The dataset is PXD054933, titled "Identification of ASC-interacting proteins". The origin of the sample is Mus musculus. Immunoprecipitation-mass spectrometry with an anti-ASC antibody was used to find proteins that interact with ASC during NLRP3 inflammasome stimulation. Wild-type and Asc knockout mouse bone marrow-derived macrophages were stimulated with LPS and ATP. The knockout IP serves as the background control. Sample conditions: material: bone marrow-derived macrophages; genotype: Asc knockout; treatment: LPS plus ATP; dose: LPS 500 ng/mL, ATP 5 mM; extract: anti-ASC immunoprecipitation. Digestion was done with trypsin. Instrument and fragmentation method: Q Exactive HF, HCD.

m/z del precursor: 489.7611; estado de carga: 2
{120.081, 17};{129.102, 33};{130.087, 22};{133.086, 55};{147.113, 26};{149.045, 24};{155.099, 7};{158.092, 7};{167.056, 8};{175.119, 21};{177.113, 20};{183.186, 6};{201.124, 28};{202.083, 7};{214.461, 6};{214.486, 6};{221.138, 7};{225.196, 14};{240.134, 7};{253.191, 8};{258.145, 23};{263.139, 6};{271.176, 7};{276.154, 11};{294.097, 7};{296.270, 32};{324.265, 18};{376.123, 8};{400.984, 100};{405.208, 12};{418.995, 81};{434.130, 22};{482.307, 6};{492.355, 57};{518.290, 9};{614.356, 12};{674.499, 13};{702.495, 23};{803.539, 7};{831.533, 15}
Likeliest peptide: unknown
Measured neutral mass: 977.508 Da